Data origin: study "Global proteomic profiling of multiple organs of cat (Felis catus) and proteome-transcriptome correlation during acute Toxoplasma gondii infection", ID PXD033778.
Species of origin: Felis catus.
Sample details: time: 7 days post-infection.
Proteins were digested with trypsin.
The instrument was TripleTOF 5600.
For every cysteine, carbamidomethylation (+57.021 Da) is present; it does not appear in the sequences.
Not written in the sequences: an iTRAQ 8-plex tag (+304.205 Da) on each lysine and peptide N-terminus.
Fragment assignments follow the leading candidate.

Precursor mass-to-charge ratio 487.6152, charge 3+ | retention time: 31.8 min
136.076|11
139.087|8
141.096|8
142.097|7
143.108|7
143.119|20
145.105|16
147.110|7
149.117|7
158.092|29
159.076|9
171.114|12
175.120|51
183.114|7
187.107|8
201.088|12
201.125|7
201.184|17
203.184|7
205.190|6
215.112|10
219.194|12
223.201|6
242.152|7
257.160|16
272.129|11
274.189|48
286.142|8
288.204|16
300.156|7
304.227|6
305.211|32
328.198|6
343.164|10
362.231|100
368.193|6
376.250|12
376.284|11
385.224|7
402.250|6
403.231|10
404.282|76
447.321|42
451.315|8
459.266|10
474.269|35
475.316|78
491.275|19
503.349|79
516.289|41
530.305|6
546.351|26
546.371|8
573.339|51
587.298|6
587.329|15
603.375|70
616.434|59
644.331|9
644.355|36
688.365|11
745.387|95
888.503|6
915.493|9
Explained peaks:
b1: 362.231
y7: 745.387
b2: 475.316
b4: 603.375
y5: 573.339
y1: 175.120
y2: 274.189
a2: 447.321
y4: 474.269
intact tag: 305.211
y1-NH3: 158.092
b3: 546.351
internal GL-CO: 143.119
y2-NH3: 257.160
internal GL: 171.114
internal AE: 201.088
y6: 688.365
internal GLGD: 343.164
y3: 403.231
y9: 915.493
internal LGD: 286.142
y3-H2O: 385.224
internal VAE: 300.156
internal IAG: 242.152
b7: 888.503
Top candidate: GIAGLGDVAEVR (confidence 0.99)
Theoretical neutral mass: 1459.8301 Da | Precursor mass error: -4.4 ppm | Backbone bonds with an ion: 11 of 11 | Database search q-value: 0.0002 | Order taken from the database: none